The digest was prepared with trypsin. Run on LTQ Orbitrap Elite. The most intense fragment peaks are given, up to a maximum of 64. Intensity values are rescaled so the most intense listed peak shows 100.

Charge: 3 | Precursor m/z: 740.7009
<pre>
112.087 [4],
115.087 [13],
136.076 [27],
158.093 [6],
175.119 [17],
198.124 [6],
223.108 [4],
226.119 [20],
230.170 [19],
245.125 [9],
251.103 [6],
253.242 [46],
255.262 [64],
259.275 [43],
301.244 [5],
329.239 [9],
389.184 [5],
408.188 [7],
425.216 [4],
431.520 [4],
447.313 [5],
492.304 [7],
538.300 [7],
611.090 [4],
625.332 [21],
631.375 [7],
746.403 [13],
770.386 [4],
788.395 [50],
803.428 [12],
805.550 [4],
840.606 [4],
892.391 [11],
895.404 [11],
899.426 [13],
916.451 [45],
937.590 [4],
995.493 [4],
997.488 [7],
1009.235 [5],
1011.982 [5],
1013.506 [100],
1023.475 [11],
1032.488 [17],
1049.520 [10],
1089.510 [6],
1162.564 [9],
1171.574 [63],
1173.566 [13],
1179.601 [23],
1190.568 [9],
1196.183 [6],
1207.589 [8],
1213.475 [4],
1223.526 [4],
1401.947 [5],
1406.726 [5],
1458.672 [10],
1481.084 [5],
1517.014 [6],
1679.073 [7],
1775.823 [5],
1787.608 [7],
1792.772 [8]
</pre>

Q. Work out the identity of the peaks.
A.
* 175.119 = y1 +R
* 425.216 = y3 +YS
* 538.300 = y4 +L
* 625.332 = y5 +S
* 788.395 = y6 +Y
* 916.451 = y7 +Q
* 1013.506 = y8 +P
* 1171.574 = y10 +GT
* 329.239 = b1 +[+229.1629]-V
* 492.304 = b2 +Y
* 1049.520 = b7
* 1207.589 = b9 +GT
* 158.093 = y1-NH3
* 245.125 = y2-NH3
* 408.188 = y3-NH3
* 770.386 = y6-H2O
* 899.426 = y7-NH3
* 995.493 = y8-H2O
* 631.375 = b3-NH3
* 746.403 = b4-NH3
* 803.428 = b5-NH3
* 1032.488 = b7-NH3
* 1089.510 = b8-NH3
* 1190.568 = b9-NH3
* 301.244 = a1
* 1179.601 = a9
* 198.124 = internal PQ-CO
* 223.108 = internal YS-CO
* 226.119 = internal PQ
* 251.103 = internal YS
* 389.184 = internal PQY
* 112.087 = R-NH3 immonium
* 136.076 = Y immonium
* 230.170 = intact tag

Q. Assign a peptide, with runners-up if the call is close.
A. [+229.1629]-VYRDGNDGTPQYSLYSR [confident, 99%]

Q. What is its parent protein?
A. Outer dense fiber protein 3 (MGAL_10B080979, A0A8B6DGA0), residues 71 to 87.

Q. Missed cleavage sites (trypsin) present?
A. After R3; 1 in total.

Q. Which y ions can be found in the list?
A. y1, y3, y4, y5, y6, y7, y8 and y10.